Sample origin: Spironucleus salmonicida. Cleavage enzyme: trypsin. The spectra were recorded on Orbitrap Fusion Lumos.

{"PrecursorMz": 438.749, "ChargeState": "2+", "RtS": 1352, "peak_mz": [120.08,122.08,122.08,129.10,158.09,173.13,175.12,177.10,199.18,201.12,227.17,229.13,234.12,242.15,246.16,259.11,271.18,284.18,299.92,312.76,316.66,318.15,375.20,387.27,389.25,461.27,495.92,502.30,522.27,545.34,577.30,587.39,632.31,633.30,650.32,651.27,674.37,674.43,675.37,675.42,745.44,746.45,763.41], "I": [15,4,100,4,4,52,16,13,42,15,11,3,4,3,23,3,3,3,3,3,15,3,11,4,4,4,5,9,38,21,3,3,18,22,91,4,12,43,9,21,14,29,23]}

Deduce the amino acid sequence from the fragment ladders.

The precursor at m/z 438.749 with charge 2+ has a neutral mass of 875.483 Da.

Take water plus a proton (19.018) as the start and read the y series from the C-terminus:
y1 175.12: +156.10 = R
y2 246.16: +71.04 = A
y3 375.20: +129.04 = E
y4 522.27: +147.07 = F
y5 650.32: +128.05 = Q
y6 763.41: +113.09 = L/I
The gap from the last y ion to the whole peptide (MH+) is 113.08, which corresponds to L/I

Start at 1.007 (a proton) and follow the b series from the N-terminus:
b2 227.17: +226.16 = maybe L/I + L/I
b4 502.30: +275.13 = a gap that may be F + Q, or K + M(+15.99) (this step gives no order)
Mass difference, last b ion to MH+ minus H2O: 356.18 = an unread stretch

The matched peptide is IIQFEAR, calculated mass 875.487 Da. Note that the steps do not separate L from I.

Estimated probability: 0.99
Fragment annotation:
650.32 → y5
199.18 → a2
522.27 → y4
763.41 → y6
246.16 → y2
633.30 → y5-NH3
632.31 → y5-H2O
175.12 → y1
316.66 → y5-H2O++
120.08 → imm. F
227.17 → b2
375.20 → y3
502.30 → b4
158.09 → y1-NH3
242.15 → int IQ
229.13 → y2-NH3